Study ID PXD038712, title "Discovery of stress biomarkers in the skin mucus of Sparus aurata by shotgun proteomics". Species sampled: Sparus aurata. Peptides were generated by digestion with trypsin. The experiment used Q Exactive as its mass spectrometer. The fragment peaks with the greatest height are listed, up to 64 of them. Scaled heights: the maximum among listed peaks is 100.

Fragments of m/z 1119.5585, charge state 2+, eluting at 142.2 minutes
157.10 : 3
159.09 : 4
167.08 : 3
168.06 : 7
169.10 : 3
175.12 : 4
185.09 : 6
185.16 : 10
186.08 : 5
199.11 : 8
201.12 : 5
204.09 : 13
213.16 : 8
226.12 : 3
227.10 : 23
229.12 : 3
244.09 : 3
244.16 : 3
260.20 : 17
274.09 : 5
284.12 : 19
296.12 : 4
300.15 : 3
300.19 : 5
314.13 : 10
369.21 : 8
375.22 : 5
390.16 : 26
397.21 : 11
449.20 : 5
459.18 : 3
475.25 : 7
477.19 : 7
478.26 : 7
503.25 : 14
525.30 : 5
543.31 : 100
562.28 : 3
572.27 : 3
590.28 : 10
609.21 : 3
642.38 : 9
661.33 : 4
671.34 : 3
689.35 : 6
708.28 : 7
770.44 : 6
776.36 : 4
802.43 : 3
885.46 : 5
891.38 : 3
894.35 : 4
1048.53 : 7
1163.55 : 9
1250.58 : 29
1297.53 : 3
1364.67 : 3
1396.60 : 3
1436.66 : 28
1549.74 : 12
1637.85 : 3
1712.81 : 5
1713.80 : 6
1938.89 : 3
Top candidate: VLSPEYLWSDYDQVPADIK - 90%
Modifications: none; Formula: C104H152N22O33; Mass error: +5.9 ppm; Share of listed intensity explained: 79%; Organism: Sparus aurata; Order not fixed by the main ion series: V1-L2, P4-E5, P15-A16, I18-K19
Ions assigned:
260.20	y2
375.22	y3
543.31	y5
642.38	y6
770.44	y7
885.46	y8
1048.53	y9
1163.55	y10
1250.58	y11
1436.66	y12
1549.74	y13
1712.81	y14
1938.89	y16
213.16	b2
300.19	b3
689.35	b6
802.43	b7
525.30	y5-H2O
671.34	b6-H2O
185.16	a2
157.10	SP-CO internal
167.08	SP-H2O internal
169.10	PA internal
185.09	SP internal
199.11	PE-CO internal
201.12	LS internal
227.10	PE internal
229.12	DI internal
244.09	DQ internal
284.12	PAD internal
296.12	SPE-H2O internal
300.15	ADI internal
314.13	SPE internal
390.16	PEY internal
397.21	PADI internal
477.19	SPEY internal
503.25	PEYL internal
776.36	PEYLWS internal
159.09	Imm-W
1713.80	y14+i